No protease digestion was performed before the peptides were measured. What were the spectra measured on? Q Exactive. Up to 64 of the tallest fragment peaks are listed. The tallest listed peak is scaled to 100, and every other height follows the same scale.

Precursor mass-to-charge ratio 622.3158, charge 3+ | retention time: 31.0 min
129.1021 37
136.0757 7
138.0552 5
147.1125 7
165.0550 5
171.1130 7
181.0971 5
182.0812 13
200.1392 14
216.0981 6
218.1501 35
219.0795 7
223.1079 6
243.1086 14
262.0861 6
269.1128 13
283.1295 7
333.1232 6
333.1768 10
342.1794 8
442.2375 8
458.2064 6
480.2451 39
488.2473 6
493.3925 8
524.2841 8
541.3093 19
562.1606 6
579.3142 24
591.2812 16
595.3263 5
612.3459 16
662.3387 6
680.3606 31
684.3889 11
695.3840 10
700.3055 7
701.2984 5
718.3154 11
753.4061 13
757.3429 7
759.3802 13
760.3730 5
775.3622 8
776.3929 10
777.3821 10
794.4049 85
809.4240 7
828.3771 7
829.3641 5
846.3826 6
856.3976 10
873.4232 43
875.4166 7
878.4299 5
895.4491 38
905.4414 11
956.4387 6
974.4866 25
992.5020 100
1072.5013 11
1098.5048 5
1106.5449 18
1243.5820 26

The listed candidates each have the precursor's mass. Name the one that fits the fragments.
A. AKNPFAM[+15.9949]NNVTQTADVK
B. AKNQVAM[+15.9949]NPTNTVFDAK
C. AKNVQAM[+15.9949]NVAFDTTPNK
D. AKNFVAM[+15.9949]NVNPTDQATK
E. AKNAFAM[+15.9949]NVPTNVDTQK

AKNQVAM[+15.9949]NPTNTVFDAK, labeled B.

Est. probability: 0.99
Assignments:
- y1-H2O, 129.1021
- y1, 147.1125
- internal VA, 171.1130
- b2, 200.1392
- internal TN, 216.0981
- y2, 218.1501
- internal AM[+15.9949], 219.0795
- internal NQ, 243.1086
- internal M[+15.9949]N, 262.0861
- internal AM[+15.9949]N, 333.1232
- y3, 333.1768
- internal NQV, 342.1794
- b4, 442.2375
- y4, 480.2451
- y9-NH3++, 488.2473
- b5-NH3, 524.2841
- b5, 541.3093
- y5, 579.3142
- b6, 612.3459
- y6, 680.3606
- b7-CH4SO, 695.3840
- b7, 759.3802
- y7-H2O, 776.3929
- y7-NH3, 777.3821
- y7, 794.4049
- b8-CH4SO, 809.4240
- b8-NH3, 856.3976
- b8, 873.4232
- y8-NH3, 878.4299
- y8, 895.4491
- y9-H2O, 974.4866
- y9, 992.5020
- y10, 1106.5449